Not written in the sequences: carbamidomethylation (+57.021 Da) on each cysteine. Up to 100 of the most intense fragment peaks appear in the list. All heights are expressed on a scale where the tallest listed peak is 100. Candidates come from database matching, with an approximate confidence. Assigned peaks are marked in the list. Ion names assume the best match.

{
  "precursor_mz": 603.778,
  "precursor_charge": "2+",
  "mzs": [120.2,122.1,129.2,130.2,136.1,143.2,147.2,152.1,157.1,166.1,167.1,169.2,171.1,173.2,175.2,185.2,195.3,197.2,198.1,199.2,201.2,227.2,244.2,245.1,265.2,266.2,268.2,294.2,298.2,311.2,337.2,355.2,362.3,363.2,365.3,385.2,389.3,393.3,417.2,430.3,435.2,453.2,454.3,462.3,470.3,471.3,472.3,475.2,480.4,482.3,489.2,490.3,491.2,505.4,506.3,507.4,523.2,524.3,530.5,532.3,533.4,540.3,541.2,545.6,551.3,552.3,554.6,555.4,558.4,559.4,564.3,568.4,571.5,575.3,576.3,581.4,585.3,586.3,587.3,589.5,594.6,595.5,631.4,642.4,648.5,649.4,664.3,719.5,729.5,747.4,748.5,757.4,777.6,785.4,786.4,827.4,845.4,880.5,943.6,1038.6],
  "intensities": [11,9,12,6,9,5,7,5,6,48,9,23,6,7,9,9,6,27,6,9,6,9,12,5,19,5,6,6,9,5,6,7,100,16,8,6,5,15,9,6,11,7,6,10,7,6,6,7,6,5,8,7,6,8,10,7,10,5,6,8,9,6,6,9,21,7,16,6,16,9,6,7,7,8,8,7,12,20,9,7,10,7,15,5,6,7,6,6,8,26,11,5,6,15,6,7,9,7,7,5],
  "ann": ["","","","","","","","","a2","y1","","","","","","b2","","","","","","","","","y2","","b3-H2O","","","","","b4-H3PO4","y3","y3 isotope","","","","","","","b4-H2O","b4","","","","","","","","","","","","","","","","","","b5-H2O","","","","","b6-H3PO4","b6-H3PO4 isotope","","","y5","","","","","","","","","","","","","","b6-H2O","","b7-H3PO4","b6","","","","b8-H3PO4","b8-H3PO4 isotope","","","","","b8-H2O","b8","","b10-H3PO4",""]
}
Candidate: SPTS(ph)PVPVPVM(ox)
Probability: 50%
Close rivals: S(ph)PTSPVPVPVM(ox) (30%); SPT(ph)SPVPVPVM(ox) (15%)
Localization is not certain.
Protein: Protein kinase C gamma type (PRKCG, P05129)

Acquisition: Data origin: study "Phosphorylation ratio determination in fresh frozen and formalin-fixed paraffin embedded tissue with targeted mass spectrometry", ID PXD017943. Organism: Homo sapiens. Experimental condition: material: formalin-fixed paraffin-embedded brain tissue; clinical group: normal brain. What were the spectra measured on? Orbitrap Fusion Lumos. Low-resolution MS/MS; allow 0.5 m/z on fragment masses.